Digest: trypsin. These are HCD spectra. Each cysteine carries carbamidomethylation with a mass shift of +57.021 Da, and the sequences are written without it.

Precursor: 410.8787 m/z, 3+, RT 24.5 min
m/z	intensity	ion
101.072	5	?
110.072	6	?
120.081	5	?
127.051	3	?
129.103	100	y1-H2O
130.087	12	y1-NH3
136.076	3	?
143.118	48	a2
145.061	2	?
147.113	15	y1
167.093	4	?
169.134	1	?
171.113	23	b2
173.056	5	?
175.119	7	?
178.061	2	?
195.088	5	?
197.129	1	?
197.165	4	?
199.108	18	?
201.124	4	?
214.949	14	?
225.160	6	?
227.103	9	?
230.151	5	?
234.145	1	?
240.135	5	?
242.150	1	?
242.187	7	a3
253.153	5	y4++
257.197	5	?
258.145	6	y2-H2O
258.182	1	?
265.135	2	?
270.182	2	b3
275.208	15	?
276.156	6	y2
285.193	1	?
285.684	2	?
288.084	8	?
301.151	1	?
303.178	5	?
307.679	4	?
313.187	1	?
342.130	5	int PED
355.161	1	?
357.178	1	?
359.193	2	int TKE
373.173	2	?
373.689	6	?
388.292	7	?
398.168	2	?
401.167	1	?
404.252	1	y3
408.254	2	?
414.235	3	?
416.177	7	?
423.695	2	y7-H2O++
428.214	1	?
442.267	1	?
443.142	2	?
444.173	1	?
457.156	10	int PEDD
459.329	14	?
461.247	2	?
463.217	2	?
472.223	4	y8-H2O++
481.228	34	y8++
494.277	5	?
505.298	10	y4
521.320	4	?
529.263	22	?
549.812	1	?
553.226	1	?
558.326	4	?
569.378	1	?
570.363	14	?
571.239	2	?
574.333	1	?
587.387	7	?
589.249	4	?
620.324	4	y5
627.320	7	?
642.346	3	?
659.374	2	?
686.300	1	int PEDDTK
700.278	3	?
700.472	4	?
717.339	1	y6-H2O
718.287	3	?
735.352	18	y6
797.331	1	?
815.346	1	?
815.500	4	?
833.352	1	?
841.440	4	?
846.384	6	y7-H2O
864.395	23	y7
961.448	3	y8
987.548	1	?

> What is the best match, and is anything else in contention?
GLVPEDDTKEK
Chance of being right: 99%
Another precursor seems to contribute: LKGDDLQAIKK, 3+, precursor 410.25. Ions: y2 (275.21) | y3 (388.29) | b4 (414.24) | y4 (459.33) | b5 (529.26) | y5 (587.39) | b6 (642.35) | y6 (700.47) | y7 (815.50) | b8 (841.44) | y9 (987.55)